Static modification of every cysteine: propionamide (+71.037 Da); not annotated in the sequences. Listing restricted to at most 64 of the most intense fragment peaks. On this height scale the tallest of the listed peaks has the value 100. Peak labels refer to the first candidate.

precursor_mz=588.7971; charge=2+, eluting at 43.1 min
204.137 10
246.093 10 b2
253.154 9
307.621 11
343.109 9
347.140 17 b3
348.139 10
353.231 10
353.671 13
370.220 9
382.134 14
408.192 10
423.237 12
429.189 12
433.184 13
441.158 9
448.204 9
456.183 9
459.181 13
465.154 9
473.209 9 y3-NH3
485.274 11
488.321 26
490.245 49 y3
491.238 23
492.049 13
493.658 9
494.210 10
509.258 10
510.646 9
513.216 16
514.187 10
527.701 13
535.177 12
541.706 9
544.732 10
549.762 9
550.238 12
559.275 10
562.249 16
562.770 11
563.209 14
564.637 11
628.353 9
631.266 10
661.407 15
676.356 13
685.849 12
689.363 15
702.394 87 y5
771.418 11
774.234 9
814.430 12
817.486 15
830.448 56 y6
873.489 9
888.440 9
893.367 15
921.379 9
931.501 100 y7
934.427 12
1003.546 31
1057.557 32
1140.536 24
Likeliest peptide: CATQLVWER
Confidence in the match: high, 95%
Other possibilities: none found
Calculated monoisotopic mass: 1175.5757 Da
Intensity explained: 32%
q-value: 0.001
Protein match: Serine racemase (SRR, Q9GZT4)
Location: 269-277
Observed mass: 1175.580 Da

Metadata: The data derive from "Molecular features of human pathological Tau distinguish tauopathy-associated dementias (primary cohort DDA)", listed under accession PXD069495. Origin (species): Homo sapiens. Recorded for this sample: material: cerebral cortex; clinical group: chronic traumatic encephalopathy; extract: sarkosyl-insoluble fraction. enzyme=trypsin. Instrument of acquisition: timsTOF Pro.